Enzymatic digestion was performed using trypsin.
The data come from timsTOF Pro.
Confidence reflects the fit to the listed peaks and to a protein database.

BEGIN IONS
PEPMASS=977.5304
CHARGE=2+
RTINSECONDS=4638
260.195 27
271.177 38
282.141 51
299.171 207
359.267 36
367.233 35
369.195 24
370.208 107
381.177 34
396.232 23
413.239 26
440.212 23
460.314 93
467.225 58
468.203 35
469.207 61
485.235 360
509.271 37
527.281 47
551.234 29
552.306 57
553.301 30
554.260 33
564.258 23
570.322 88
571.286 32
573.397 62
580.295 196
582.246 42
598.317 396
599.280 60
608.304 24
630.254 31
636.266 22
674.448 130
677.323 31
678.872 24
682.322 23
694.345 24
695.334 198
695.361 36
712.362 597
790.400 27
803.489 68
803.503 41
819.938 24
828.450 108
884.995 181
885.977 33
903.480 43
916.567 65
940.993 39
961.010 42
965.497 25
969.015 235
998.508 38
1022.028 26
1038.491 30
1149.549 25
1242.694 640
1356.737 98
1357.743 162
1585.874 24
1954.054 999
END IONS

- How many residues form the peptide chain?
  A total of 18 residues.

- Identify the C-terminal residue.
  Lysine, i.e. K.

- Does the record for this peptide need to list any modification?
  No reportable modification.

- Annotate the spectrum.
  - 1954.054: p
- 1242.694: y11
- 712.362: b7
- 598.317: b6
- 485.235: b5
- 969.015: p-NH3^2
- 299.171: b3
- 695.334: b7-NH3
- 884.995: y16^2
- 1357.743: y12+i
- 674.448: y6
- 828.450: y15^2
- 370.208: b4
- 1356.737: y12
- 460.314: y4
- 570.322: a6
- 803.489: y7
- 916.567: y8
- 573.397: y5
- 467.225: b5-H2O
- 282.141: b3-NH3
- 271.177: a3
- 359.267: y3
- 468.203: b5-NH3
- 1038.491: b10
- 260.195: y2
- 413.239: internal-IADL
- 678.872: y12^2
- 819.938: y15-NH3^2
- 694.345: b7-H2O
- 440.212: internal-DLNP

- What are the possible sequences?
  NAIADLNPNDIETLTVLK [99%]

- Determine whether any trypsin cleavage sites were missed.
  It has none.

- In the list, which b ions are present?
  b3, b4, b5, b6, b7 and b10.